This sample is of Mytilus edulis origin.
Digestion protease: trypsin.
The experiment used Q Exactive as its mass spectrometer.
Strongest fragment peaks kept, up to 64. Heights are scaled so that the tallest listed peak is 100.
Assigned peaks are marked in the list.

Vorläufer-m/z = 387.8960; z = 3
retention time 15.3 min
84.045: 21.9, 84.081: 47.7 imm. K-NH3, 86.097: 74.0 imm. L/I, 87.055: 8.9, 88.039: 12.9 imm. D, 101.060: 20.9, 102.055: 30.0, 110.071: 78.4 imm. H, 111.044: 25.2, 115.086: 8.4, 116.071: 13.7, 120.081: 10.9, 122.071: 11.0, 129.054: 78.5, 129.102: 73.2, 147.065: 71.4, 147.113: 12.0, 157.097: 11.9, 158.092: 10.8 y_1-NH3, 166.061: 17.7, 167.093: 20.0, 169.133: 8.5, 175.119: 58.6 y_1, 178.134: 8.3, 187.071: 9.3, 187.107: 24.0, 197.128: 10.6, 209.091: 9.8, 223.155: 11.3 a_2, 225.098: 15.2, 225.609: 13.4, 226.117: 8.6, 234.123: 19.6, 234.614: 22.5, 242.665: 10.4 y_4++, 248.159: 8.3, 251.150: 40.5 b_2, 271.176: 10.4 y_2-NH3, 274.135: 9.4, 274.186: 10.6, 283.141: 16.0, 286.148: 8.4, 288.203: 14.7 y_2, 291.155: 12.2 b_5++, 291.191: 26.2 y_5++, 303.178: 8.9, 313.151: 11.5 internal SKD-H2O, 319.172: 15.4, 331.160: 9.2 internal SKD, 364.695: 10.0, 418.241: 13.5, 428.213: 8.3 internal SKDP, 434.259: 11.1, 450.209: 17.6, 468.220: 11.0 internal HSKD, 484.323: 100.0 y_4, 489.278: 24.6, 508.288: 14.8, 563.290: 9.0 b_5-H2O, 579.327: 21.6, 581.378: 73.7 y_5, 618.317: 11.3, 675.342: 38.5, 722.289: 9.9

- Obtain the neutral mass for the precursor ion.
  1160.666 Da. Working: subtract the proton mass 1.00728 from the m/z, then multiply by 3.

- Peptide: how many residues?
  The peptide has 10 residues.

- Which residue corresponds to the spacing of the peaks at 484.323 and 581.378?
  The separation is 97.055, consistent with proline (P) at residue mass 97.053.

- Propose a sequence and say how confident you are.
  LHSKDPPVIR
Estimated probability: 99%